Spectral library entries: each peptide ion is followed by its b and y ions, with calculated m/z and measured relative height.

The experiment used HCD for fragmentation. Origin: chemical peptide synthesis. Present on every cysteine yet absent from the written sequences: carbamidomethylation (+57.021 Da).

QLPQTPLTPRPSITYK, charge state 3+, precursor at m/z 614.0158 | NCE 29
147.113	9.3 y1
242.150	17.6 b2
310.176	3.9 y2
339.203	1.1 b3
411.224	2.0 y3
531.801	2.3 y9(2+)
568.309	0.7 b5
588.343	1.1 y10(2+)
636.869	33.4 y11(2+)
687.393	39.0 y12(2+)
751.422	11.1 y13(2+)
799.949	100.0 y14(2+)
961.547	5.1 y8
1062.594	3.0 y9
1272.731	14.8 y11
1373.779	6.7 y12

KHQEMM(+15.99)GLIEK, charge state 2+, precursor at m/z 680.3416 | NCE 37
147.113	97.0 y1
266.161	33.8 b2
276.155	100.0 y2
389.239	41.0 y3
429.683	24.4 b7(2+)
559.345	20.8 y5
616.294	34.8 y10(2+)
858.360	30.2 b7
971.444	52.4 b8

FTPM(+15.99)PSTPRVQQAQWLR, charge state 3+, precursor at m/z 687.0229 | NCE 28
175.119	1.7 y1
249.123	4.9 b2
493.212	0.7 b4
641.362	2.4 y10(2+)
691.886	1.7 y11(2+)
735.402	2.4 y12(2+)
783.929	100.0 y13(2+)
857.446	5.5 y14(2+)
905.973	23.8 y15(2+)
929.495	1.2 y7

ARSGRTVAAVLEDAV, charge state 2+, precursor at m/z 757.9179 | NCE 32
118.086	1.6 y1
189.123	3.1 y2
228.146	1.0 b2
304.150	1.1 y3
400.230	1.9 b8(2+)
435.749	3.2 b9(2+)
485.283	6.8 b10(2+)
541.825	4.5 b11(2+)
606.346	18.7 b12(2+)
663.860	100.0 b13(2+)
699.378	9.9 b14(2+)
1287.690	2.6 y13

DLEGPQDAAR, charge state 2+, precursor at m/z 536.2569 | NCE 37
175.119	19.2 y1
229.118	37.6 b2
246.156	7.5 y2
317.193	36.9 y3
329.169	22.6 y6(2+)
357.680	2.3 y7(2+)
358.161	3.7 b3
432.220	29.2 y4
560.279	14.3 y5
657.331	39.3 y6
714.353	100.0 y7
843.396	42.5 y8

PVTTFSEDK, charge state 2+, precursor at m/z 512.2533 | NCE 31
147.113	4.1 y1
197.128	27.9 b2
262.140	11.8 y2
298.176	6.5 b3
391.182	2.8 y3
399.224	1.8 b4
478.214	11.5 y4
546.292	0.5 b5
625.283	12.1 y5
726.330	16.4 y6
827.378	100.0 y7
877.394	1.3 b8
926.447	24.5 y8

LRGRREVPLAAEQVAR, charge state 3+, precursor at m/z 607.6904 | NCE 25
175.119	24.2 y1
270.192	4.2 b2
320.212	100.0 b5(2+)
384.733	11.0 b6(2+)
434.267	15.5 b7(2+)
473.283	9.3 y4
483.315	5.0 b4
669.878	15.4 y12(2+)
674.894	16.7 b12(2+)
738.923	7.6 b13(2+)
776.439	12.4 y14(2+)
823.976	25.7 b15(2+)
954.537	10.5 y9
1053.605	7.2 y10
1182.648	6.0 y11

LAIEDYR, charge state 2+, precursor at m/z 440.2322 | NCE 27
175.119	4.2 y1
185.128	50.9 b2
291.630	0.1 y4(2+)
298.213	3.2 b3
338.182	80.8 y2
348.172	19.4 y5(2+)
383.690	0.7 y6(2+)
427.255	0.8 b4
453.209	23.8 y3
542.282	0.6 b5
582.252	59.8 y4
695.336	100.0 y5
766.373	54.3 y6

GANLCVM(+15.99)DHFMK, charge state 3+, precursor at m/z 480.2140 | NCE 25
129.066	38.2 b2
147.113	24.7 y1
243.109	24.9 b3
356.193	5.6 b4
412.675	6.4 y6(2+)
462.209	26.7 y7(2+)
542.225	94.1 y8(2+)
598.767	71.4 y9(2+)
655.788	100.0 y10(2+)
824.343	19.1 y6
923.411	25.7 y7
1083.442	20.3 y8

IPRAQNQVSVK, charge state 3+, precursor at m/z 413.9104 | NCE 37
147.113	100.0 y1
211.144	1.9 b2
246.181	32.4 y2
283.674	0.5 b5(2+)
333.213	55.1 y3
340.696	1.2 b6(2+)
367.245	2.5 b3
404.725	0.5 b7(2+)
432.282	16.1 y4
437.243	1.8 y8(2+)
438.282	2.3 b4
454.259	6.0 b8(2+)
515.294	2.6 y9(2+)
547.309	2.0 b10(2+)
560.340	2.5 y5
563.820	38.9 y10(2+)
566.341	6.3 b5
674.383	2.3 y6
680.384	8.2 b6
802.442	1.0 y7
808.442	2.2 b7
873.479	3.3 y8
994.543	0.4 b9